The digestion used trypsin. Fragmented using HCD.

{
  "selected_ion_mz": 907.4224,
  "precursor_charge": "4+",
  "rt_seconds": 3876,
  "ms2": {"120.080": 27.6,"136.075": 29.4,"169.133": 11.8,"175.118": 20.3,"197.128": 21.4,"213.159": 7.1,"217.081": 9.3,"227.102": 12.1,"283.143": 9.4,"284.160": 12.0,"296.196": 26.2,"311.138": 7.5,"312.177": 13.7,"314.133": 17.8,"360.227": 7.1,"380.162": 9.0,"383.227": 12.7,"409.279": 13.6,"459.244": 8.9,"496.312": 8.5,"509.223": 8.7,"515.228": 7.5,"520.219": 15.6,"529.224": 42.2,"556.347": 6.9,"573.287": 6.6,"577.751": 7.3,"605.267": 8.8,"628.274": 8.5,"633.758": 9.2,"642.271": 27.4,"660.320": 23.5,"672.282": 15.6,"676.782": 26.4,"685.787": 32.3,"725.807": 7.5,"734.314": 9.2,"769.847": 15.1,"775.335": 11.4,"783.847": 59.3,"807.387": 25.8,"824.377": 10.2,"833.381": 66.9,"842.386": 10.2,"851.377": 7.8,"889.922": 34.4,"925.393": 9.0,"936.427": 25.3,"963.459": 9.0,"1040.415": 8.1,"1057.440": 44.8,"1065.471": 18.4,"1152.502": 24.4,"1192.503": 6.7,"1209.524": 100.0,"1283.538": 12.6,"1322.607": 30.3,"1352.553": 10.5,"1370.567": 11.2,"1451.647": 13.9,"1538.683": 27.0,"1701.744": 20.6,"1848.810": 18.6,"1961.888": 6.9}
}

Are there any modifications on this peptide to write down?
Yes, the peptide bears carbamylation on the N-terminus.

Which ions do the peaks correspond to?
175.118 is y1 +R, 312.177 is y2 +H, 459.244 is y3 +F, 573.287 is y4 +N, 660.320 is y5 +S, 807.387 is y6 +F, 936.427 is y7 +E, 1065.471 is y8 +E, 1152.502 is y9 +S, 1209.524 is y10 +G, 605.267 is y10++, 1322.607 is y11 +I, 1451.647 is y12 +E, 1538.683 is y13 +S, 769.847 is y13++, 1701.744 is y14 +Y, 851.377 is y14++, 1848.810 is y15 +F, 1961.888 is y16 +I, 509.223 is b4, 672.282 is b5 +Y, 1057.440 is b9, 529.224 is b9++, 577.751 is b10++ +P, 1283.538 is b11 +E, 642.271 is b11++, 1370.567 is b12 +S, 685.787 is b12++, 734.314 is b13++ +P, 783.847 is b14++ +V, 833.381 is b15++ +V, 889.922 is b16++ +I, 963.459 is b17++ +F, 1192.503 is y10-NH3, 925.393 is b8-H2O, 1040.415 is b9-NH3, 520.219 is b9-H2O++, 633.758 is b11-NH3++, 1352.553 is b12-H2O, 676.782 is b12-H2O++, 725.807 is b13-NH3++, 775.335 is b14-NH3++, 824.377 is b15-H2O++, 169.133 is internal-PV-CO, 197.128 is internal-PV, 213.159 is internal-VI, 217.081 is internal-ES, 227.102 is internal-PE, 283.143 is internal-FY-CO, 284.160 is internal-SPV, 296.196 is internal-PVV, 311.138 is internal-FY, 314.133 is internal-PES, 360.227 is internal-VIF, 383.227 is internal-SPVV, 409.279 is internal-PVVI, 556.347 is internal-PVVIF, 120.080 is imm. F, 136.075 is imm. Y

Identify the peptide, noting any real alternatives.
(carb)-GDHRYPSSNPESPVVIFYSEIGSEEFSNFHR [secure, 99%]

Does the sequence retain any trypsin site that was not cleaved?
The peptide has 1, after R4.